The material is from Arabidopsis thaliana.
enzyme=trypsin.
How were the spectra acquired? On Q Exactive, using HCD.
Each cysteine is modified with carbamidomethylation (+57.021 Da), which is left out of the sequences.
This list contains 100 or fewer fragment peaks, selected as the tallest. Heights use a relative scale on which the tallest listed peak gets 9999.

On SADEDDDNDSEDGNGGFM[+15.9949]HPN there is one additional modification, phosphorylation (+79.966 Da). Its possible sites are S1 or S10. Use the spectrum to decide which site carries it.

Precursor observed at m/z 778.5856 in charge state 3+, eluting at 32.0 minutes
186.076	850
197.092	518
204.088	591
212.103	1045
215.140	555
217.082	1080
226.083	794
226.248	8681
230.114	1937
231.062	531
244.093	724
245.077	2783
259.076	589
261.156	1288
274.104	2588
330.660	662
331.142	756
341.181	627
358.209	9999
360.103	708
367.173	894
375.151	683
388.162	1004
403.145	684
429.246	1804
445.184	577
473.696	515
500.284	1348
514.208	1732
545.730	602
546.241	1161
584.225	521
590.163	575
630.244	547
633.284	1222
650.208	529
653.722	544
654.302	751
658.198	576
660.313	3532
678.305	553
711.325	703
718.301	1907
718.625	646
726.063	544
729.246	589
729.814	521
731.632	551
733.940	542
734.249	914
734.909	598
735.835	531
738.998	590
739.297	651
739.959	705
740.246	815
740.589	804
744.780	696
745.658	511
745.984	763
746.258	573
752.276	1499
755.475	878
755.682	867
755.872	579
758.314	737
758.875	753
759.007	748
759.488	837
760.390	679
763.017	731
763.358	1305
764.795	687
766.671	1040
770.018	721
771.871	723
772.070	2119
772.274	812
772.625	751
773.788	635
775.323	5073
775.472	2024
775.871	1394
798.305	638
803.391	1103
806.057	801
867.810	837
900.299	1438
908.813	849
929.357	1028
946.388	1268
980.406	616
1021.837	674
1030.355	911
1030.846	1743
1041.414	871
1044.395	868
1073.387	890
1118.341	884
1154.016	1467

With the modification at S10, the peptide reads SADEDDDNDS[+79.9663]EDGNGGFM[+15.9949]HPN. The assignment to S10 agrees with b3 at 274.104 and b4 at 403.145, while the assignment to S1 does not.

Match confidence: secure
Peak identities:
- 212.103: y2-H2O
- 230.114: y2
- 274.104: b3
- 331.142: y5++
- 360.103: internal DED
- 367.173: y3
- 375.151: a4
- 388.162: y7++
- 403.145: b4
- 445.184: y8++
- 473.696: y9++
- 514.208: y4
- 630.244: y12-H3PO4++
- 654.302: y6-CH4SO
- 711.325: y7-CH4SO
- 718.301: y6
- 744.780: y14-H3PO4++
- 775.323: y7
- 929.357: y9-NH3
- 946.388: y9
- 1044.395: y10-NH3